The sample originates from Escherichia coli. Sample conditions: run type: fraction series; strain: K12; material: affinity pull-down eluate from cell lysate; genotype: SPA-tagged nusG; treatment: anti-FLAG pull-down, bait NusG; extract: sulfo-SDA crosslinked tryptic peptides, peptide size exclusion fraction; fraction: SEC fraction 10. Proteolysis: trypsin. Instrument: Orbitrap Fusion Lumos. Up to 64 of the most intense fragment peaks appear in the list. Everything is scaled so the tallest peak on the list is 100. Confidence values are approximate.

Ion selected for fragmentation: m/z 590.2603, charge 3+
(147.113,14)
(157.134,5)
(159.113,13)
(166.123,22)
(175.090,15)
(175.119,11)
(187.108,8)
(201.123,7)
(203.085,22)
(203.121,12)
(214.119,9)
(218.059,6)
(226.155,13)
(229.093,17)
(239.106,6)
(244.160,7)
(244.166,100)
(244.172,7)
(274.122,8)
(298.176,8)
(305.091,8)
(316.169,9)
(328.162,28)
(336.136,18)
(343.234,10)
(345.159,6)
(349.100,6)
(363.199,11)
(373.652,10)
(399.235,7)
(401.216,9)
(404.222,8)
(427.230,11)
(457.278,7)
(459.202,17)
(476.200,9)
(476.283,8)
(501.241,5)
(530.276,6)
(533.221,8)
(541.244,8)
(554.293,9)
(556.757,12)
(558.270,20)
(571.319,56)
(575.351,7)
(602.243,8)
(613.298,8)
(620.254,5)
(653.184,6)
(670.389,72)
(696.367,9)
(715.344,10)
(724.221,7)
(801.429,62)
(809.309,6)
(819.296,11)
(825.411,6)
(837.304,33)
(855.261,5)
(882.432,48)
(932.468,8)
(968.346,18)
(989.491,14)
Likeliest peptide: MAIC[Carbamidomethyl]GSC[Carbamidomethyl]GMMVNNVPK - 99%
Modifications: carbamidomethylation on C4 and carbamidomethylation on C7; Elemental formula: C70H121N21O22S5; Calculated monoisotopic mass: 1767.7599 Da; Mass error: -0.4 ppm; Intensity explained: 66%; Cleavages seen: 14 of 15; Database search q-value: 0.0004; From protein: Fumarate reductase iron-sulfur subunit (frdB, P0AC49); Observed mass: 1767.759 Da; Stretches of unproven order: M1-A2
Assignments: y1 = 147.113, a2 = 175.090, b2 = 203.085, internal VN = 214.119, internal C[Carbamidomethyl]G = 218.059, y2-H2O = 226.155, internal NN = 229.093, y2 = 244.166, internal IC[Carbamidomethyl] = 274.122, internal C[Carbamidomethyl]GS = 305.091, b3 = 316.169, internal VNN = 328.162, y3 = 343.234, internal AIC[Carbamidomethyl] = 345.159, internal C[Carbamidomethyl]GM = 349.100, y7^2 = 401.216, internal VNNV = 427.230, y4 = 457.278, internal MVNN = 459.202, b4 = 476.200, b5 = 533.221, y5-NH3 = 554.293, y5 = 571.319, b6-H2O = 602.243, b6 = 620.254, y6 = 670.389, y7 = 801.429, a8 = 809.309, b8-H2O = 819.296, b8 = 837.304, y8 = 932.468, b9 = 968.346, y9 = 989.491